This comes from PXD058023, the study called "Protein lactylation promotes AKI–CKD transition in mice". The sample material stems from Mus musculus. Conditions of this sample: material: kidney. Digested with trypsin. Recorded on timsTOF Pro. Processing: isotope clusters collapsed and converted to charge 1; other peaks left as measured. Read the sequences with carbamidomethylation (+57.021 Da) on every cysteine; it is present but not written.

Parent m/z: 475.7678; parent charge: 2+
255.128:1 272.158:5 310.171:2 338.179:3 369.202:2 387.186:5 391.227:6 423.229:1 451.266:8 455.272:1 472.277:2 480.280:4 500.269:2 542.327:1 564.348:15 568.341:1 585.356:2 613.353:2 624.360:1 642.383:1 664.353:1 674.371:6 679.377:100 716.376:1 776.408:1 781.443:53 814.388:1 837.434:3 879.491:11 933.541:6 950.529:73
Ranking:
#1 AK[+72.0211]DLLYR, possible, 50%
#2 AK[+72.0211]DILYR, unlikely, 25%
The I/L forms fit the peaks equally well.
Precursor neutral mass: 949.521 Da
Explained peaks (best match): 338.179 -> y2 +YR, 451.266 -> y3 +L, 564.348 -> y4 +L, 679.377 -> y5 +D, 879.491 -> y6 +K[+72.0211], 272.158 -> b2 +AK[+72.0211], 387.186 -> b3 +D, 500.269 -> b4 +L, 613.353 -> b5 +L, 776.408 -> b6 +Y, 472.277 -> a4, 585.356 -> a5, 950.529 -> precursor